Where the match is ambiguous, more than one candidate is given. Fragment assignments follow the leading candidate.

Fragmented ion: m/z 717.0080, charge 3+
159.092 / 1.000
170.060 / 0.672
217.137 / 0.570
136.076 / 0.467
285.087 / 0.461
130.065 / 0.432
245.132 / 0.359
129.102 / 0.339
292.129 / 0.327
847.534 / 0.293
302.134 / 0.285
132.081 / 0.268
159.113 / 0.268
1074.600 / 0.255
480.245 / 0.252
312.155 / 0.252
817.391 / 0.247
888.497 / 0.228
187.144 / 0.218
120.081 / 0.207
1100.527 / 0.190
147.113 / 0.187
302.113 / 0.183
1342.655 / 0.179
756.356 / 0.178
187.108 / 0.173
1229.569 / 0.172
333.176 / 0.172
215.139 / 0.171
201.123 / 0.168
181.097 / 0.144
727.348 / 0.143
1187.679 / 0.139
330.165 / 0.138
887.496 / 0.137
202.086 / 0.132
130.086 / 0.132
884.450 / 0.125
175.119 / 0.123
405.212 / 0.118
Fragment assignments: 147.113 y(1) +K, 333.176 y(3) +GE, 480.245 y(4) +F, 756.356 y(6) +FE, 884.450 y(7) +K, 1100.527 y(9) +TD, 1229.569 y(10) +E, 1342.655 y(11) +L, 817.391 y(13)++ +YQ, 302.113 b(2) +WD, 129.102 y(1)-H2O, 130.086 y(1)-NH3, 727.348 y(12)-NH3++, 312.155 int. DTL-H2O, 330.165 int. DTL, 405.212 int. LYQ, 120.081 imm F, 136.076 imm Y, 159.092 imm W
Proposed peptide: WDTLYQLETDKFEFGEK [high]
Modified residues: none | Matched intensity: 45% | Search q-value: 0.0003 | Organism: Mus musculus | Precursor neutral mass: 2148.002 Da | Termini: one end was not made by the enzyme

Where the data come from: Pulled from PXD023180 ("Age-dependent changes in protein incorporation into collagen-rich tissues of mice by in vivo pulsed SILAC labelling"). The sample comes from Mus musculus. The sample: treatment: pulsed SILAC heavy lysine diet. Protease: trypsin. Ion dissociation was performed by HCD.